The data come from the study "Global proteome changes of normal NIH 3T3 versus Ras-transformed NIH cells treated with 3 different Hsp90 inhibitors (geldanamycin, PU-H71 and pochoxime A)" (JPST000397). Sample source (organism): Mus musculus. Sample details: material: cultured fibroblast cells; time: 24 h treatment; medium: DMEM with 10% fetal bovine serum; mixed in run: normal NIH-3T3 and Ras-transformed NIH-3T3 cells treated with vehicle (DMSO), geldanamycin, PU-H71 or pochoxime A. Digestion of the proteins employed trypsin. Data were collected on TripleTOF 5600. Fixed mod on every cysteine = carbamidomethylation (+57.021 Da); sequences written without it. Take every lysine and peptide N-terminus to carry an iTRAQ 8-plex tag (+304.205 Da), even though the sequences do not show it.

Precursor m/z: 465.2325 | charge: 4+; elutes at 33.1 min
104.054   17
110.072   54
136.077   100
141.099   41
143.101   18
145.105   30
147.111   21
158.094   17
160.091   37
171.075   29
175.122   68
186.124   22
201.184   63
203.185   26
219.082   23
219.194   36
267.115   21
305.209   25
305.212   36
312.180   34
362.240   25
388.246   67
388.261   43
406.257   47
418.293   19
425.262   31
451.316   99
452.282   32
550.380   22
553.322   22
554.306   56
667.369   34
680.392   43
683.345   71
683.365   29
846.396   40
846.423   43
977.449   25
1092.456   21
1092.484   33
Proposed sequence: TFNVDMYEEIHR
Assignment confidence: 0.99
Molecular formula: C75[13C]7H124N21[15N]O25S; Calculated monoisotopic mass: 1856.9034 Da; Share of listed intensity explained: 45%; Backbone bonds with an ion: 11 of 11; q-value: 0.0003; From protein: COP9 signalosome complex subunit 1 (Gps1, Q99LD4); Location: 69-80; Precursor neutral mass: 1856.901 Da; Residues whose order the peaks leave open: none
Ions assigned: 104.054 [imm(M)] | 110.072 [imm(H)] | 136.077 [imm(Y)] | 158.094 [y1-NH3] | 175.122 [y1] | 305.212 [cleaved tag] | 312.180 [y2] | 406.257 [b1] | 425.262 [y3] | 553.322 [b2] | 554.306 [y4] | 667.369 [b3] | 683.345 [y5] | 846.423 [y6] | 977.449 [y7] | 1092.484 [y8]